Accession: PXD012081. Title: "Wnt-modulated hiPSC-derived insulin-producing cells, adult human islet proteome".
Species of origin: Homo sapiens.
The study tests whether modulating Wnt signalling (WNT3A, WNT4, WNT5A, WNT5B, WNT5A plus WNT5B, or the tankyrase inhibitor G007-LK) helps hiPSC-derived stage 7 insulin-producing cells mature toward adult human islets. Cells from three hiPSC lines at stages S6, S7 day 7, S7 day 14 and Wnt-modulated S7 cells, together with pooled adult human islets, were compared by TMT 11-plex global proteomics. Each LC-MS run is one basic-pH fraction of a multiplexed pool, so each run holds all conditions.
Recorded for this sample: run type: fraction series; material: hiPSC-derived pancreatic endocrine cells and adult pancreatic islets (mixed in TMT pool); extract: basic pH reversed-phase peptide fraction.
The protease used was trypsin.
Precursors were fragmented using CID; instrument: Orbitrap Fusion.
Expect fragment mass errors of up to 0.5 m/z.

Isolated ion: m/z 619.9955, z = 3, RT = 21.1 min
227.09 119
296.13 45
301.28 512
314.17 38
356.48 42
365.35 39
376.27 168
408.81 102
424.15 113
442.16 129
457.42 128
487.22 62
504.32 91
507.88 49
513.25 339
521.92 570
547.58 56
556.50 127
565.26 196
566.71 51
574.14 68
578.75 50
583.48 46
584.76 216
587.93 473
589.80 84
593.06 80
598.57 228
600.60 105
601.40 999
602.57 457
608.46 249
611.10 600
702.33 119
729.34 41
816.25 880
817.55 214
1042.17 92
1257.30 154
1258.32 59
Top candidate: [TMT6plex]-SQQENPESQPQK[TMT6plex]
Est. probability: 0.99
Modified residues: a TMT 6/10/11-plex tag on the N-terminus and a TMT 6/10/11-plex tag on K12 | Chemical formula: C72[13C]8H130N20[15N]2O28 | Bonds covered: 6 of 11 | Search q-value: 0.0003 | Protein's organism: Homo sapiens
Ions assigned:
- y1 +K[TMT6plex], 376.27
- y2 +Q, 504.32
- y3 +P, 601.40
- y3++, 301.28
- y4 +Q, 729.34
- y4++, 365.35
- y8++, 578.75
- b4, 702.33
- b6++ +NP, 457.42
- b8++ +ES, 565.26
- b9 +Q, 1257.30
- y2-NH3, 487.22
- y5++ or b5++, 408.81
- y7++ or b7++, 521.92
- y5 or b5, 816.25
- b7 or y7, 1042.17
- y3 isotope, 602.57
- b9 isotope, 1258.32